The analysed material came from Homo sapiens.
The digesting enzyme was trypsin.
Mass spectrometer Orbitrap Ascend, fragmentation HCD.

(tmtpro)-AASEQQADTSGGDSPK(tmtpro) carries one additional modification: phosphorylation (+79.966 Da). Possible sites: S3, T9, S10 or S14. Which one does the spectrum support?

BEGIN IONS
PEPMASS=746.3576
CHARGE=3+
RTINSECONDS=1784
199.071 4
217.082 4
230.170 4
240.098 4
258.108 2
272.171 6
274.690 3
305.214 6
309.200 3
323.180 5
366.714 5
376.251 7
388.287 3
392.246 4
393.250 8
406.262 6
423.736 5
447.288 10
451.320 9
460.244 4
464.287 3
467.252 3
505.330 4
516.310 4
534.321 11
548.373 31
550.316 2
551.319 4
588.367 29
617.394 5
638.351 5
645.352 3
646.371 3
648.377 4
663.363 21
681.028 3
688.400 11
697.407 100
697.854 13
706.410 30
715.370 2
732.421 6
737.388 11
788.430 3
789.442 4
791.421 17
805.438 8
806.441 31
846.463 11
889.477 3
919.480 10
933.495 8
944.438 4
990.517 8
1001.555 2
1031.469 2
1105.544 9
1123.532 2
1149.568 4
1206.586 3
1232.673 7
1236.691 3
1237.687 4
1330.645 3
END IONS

y3 at 715.370 and y6 at 944.438 will fit S14 but will not fit S10. S14 accounts for y3 at 715.370, y6 at 944.438 and b9 at 1206.586, which T9 cannot do. The ion evidence from b3 at 534.321, b4 at 663.363 and b5 at 791.421 matches a modified S14 and not a modification on S3. The modification lies on S14, hence (tmtpro)-AASEQQADTSGGDS(ph)PK(tmtpro).

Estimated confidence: 99%
Ions assigned: 451.320 is y1 | 548.373 is y2 | 274.690 is y2++ | 715.370 is y3 | 944.438 is y6 | 1031.469 is y7 | 376.251 is b1 | 447.288 is b2 | 534.321 is b3 | 663.363 is b4 | 791.421 is b5 | 919.480 is b6 | 990.517 is b7 | 1105.544 is b8 | 1206.586 is b9 | 617.394 is y3-H3PO4 | 309.200 is y3-H3PO4++ | 732.421 is y4-H3PO4 | 366.714 is y4-H3PO4++ | 789.442 is y5-H3PO4 | 846.463 is y6-H3PO4 | 423.736 is y6-H3PO4++ | 933.495 is y7-H3PO4 | 467.252 is y7-H3PO4++ | 1149.568 is y9-H3PO4 | 516.310 is b3-H2O | 645.352 is b4-H2O | 305.214 is intact tag